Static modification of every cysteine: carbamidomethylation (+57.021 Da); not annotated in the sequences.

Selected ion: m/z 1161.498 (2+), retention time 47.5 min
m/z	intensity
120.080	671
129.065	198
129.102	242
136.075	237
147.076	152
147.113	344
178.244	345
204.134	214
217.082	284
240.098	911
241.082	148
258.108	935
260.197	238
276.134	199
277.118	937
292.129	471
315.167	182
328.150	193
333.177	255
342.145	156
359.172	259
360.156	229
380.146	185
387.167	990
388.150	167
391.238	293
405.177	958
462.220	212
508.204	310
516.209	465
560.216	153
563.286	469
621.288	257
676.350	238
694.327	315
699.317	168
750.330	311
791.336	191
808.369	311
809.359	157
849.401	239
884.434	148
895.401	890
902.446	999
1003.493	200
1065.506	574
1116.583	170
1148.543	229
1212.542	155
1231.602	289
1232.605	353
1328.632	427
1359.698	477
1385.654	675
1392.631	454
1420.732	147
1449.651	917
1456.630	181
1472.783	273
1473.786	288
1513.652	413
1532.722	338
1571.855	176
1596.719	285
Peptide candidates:
1) EQFEQFGPM(ox)M(ox)GLSNMGDMIK (prob. 99%)
Chemical formula: C98H152N24O33S4; Monoisotopic mass: 2320.9836 Da; Intensity explained: 57%; Cleavages seen: 13 of 19; Order not shown by the fragments: E1-Q2, E4-F6, P8-M9, G11-L12, G16-D17
Assignments: 147.113 (y1), 260.197 (y2), 391.238 (y3), 563.286 (y5), 694.327 (y6), 808.369 (y7), 895.401 (y8), 1065.506 (y10), 1212.542 (y11), 1456.630 (y13), 1513.652 (y14), 258.108 (b2), 405.177 (b3), 129.102 (y1-H2O), 1148.543 (y11-CH4SO), 1392.631 (y13-CH4SO), 1449.651 (y14-CH4SO), 1596.719 (y15-CH4SO), 240.098 (b2-H2O), 241.082 (b2-NH3), 387.167 (b3-H2O), 388.150 (b3-NH3), 516.209 (b4-H2O), 791.336 (b6-H2O), 276.134 (internal QF), 277.118 (internal FE), 315.167 (internal LSN), 360.156 (internal DMI), 120.080 (imm(F))
Apparently also in the isolation window: SEYQLEVIKDLTPETLEEGK [z=2] - 204.134 (y2), 217.082 (b2), 333.177 (y3), 380.146 (b3), 462.220 (y4), 508.204 (b4), 621.288 (b5), 676.350 (y6), 750.330 (b6), 849.401 (b7), 902.446 (y8), 1003.493 (y9), 1116.583 (y10), 1231.602 (y11), 1359.698 (y12), 1472.783 (y13), 1571.855 (y14)

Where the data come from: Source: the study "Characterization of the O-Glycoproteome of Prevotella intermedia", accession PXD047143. Sampled organism(s): Prevotella intermedia ATCC 25611 = DSM 20706. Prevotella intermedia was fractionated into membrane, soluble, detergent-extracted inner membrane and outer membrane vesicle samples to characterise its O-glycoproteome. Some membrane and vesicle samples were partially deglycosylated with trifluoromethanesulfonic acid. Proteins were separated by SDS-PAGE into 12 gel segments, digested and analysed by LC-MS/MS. Recorded for this sample: strain: ATCC 25611. Enzymatic digestion was performed using trypsin. Spectrometer: Orbitrap Fusion Lumos.